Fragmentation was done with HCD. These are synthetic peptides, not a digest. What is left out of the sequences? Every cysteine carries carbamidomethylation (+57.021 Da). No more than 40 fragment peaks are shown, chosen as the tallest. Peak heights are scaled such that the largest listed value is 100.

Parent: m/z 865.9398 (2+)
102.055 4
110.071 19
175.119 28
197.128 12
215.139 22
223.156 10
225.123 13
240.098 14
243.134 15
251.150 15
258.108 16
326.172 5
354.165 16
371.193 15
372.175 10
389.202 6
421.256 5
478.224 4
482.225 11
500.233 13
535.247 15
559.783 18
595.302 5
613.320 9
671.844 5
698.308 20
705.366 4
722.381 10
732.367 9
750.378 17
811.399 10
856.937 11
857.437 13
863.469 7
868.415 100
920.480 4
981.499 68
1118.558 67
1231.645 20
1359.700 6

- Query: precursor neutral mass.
  The expression (m/z − 1.00728) × 2 evaluates to 1729.865 Da.

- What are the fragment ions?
  102.06 is a1 | 110.07 is imm. H | 175.12 is y1 | 215.14 is a2 | 223.16 is int(LH-CO) | 225.12 is b2-H2O | 240.10 is int(EQ-H2O) | 243.13 is b2 | 251.15 is int(LH) | 258.11 is int(EQ) | 354.17 is b3-H2O | 371.19 is int(LEQ) | 372.18 is b3 | 421.26 is int(LHLG) | 478.22 is y4 | 482.23 is b4-H2O | 500.23 is b4 | 535.25 is y5 | 559.78 is y10²⁺ | 613.32 is b5 | 671.84 is y12-NH3²⁺ | 698.31 is y6 | 722.38 is a6 | 732.37 is b6-H2O | 750.38 is b6 | 811.40 is y7 | 856.94 is parent-H2O²⁺ | 857.44 is parent-H2O²⁺ iso1 | 863.47 is b7 | 868.42 is y8 | 920.48 is b8 | 981.50 is y9 | 1118.56 is y10 | 1231.65 is y11 | 1359.70 is y12

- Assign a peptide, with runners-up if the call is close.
  ELEQLHLGLYGTSDR
Chance of being right: 99%

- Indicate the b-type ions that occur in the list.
  b2, b3, b4, b5, b6, b7 and b8.

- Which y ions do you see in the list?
  y1, y4, y5, y6, y7, y8, y9, y10, y11 and y12.

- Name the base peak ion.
  m/z 868.415 = y8; the last 8 residues (GLYGTSDR), charge 1+.

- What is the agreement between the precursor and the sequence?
  The deviation from the calculated m/z of 865.9390 is +0.9 ppm.